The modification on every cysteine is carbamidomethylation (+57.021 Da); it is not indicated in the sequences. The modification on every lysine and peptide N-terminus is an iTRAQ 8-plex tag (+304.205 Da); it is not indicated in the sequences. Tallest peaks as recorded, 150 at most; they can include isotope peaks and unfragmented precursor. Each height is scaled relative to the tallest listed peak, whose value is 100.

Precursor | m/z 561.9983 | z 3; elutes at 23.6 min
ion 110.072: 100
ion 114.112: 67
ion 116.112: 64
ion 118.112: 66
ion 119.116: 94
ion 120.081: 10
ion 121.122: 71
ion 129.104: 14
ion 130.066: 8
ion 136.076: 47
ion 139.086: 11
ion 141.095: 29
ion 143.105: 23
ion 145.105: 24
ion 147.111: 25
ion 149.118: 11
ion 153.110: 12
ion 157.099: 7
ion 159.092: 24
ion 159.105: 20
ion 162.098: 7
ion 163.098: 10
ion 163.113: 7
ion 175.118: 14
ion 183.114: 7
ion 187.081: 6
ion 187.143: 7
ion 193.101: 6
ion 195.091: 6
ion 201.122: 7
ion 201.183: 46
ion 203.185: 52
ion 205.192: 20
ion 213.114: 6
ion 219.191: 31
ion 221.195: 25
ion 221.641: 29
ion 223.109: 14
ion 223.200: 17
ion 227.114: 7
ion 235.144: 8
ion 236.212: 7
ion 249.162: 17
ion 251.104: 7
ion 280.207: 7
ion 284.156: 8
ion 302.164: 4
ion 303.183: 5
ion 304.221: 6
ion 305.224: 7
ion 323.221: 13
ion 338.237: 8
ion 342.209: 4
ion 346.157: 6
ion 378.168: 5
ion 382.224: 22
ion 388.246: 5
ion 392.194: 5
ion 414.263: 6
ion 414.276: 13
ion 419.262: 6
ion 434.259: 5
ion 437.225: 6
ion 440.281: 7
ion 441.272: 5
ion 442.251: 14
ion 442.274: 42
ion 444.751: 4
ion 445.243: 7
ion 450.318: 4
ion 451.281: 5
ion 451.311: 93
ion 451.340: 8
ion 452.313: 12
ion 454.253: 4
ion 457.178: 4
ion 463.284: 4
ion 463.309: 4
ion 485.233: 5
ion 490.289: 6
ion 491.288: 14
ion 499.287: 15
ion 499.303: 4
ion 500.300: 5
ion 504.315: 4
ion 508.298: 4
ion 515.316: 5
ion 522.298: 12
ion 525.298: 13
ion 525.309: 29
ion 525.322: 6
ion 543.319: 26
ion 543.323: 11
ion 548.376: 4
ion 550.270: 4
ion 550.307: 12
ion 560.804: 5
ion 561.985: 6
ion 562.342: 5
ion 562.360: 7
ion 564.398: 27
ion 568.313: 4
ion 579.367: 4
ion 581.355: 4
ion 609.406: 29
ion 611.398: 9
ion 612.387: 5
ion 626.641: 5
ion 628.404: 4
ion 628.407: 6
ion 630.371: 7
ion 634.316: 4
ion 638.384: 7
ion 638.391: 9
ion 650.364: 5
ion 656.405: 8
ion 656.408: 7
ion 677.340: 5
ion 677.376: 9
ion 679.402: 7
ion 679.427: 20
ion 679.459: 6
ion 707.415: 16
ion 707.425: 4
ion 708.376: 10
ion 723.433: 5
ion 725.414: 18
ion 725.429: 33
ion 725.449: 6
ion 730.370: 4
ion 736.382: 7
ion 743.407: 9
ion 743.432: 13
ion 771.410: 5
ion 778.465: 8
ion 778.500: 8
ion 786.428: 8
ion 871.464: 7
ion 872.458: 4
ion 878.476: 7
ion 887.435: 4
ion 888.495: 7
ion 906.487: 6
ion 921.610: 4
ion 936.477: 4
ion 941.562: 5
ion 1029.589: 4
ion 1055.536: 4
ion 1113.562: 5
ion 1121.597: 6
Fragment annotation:
mz,ion
110.07,immonium H
114.11,reporter ion
116.11,reporter ion
118.11,reporter ion
119.12,reporter ion
121.12,reporter ion
136.08,immonium Y
221.64,b1^2+
378.17,internal-YVD
414.28,a1
442.27,b1
444.75,b5-H2O^2+
451.31,y1
452.31,y1 isotope
515.32,a2
525.31,b2-H2O
543.32,b2
564.40,y2
628.41,a3
638.39,b3-H2O
656.41,b3
679.43,y3
725.43,b4-H2O
743.43,b4
778.50,y4
888.50,b5-H2O
906.49,b5
941.56,y5
Match: HTLSYVDIK, 99%
PTMs: only the fixed ones | Formula: C63[13C]14H126N18[15N]2O21 | Theoretical neutral mass: 1682.9817 Da | Precursor error: -5.1 ppm | Explained intensity: 44% | Bond coverage: 8 of 8 | Protein: Succinate dehydrogenase [ubiquinone] flavoprotein subunit, mitochondrial (SDHA, A0ABI7VTC6) | Protein positions: 637-645

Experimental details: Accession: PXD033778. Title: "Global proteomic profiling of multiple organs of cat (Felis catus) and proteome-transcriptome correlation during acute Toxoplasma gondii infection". Species of origin: Felis catus. Recorded for this sample: time: 7 days post-infection. Proteolysis: trypsin. MS used: TripleTOF 5600.